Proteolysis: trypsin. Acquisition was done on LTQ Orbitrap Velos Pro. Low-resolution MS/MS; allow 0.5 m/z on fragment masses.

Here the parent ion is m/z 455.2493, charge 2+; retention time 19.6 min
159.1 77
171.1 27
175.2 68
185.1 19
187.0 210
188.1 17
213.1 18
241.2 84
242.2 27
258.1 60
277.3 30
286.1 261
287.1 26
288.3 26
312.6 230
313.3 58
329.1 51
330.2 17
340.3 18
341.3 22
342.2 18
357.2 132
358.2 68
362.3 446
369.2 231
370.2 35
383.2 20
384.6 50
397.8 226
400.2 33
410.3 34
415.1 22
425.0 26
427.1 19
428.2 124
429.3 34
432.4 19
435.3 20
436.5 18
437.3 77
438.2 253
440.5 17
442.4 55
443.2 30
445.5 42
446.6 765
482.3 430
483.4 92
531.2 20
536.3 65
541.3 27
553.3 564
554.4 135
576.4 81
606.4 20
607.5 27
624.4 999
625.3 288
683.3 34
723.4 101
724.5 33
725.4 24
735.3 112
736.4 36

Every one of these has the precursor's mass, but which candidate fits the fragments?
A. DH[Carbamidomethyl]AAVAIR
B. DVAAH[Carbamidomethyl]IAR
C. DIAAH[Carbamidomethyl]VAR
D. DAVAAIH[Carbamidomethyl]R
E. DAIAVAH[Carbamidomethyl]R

D - DAVAAIH[Carbamidomethyl]R. Matched b and y ions stand at 4 for A, 9 for B, 4 for C, 16 for D and 9 for E.

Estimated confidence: 90%
Annotated peaks: 175.2 = y1, 369.2 = y2, 482.3 = y3, 553.3 = y4, 624.4 = y5, 312.6 = y5 2+, 723.4 = y6, 362.3 = y6 2+, 397.8 = y7 2+, 187.0 = b2, 286.1 = b3, 357.2 = b4, 428.2 = b5, 541.3 = b6, 735.3 = b7, 536.3 = y4-NH3, 606.4 = y5-H2O, 410.3 = b5-H2O, 159.1 = a2, 258.1 = a3, 329.1 = a4, 446.6 = p-H2O 2+, 370.2 = y2 isotope, 429.3 = b5 isotope, 483.4 = y3 isotope, 554.4 = y4 isotope, 625.3 = y5 isotope, 724.5 = y6 isotope, 736.4 = b7 isotope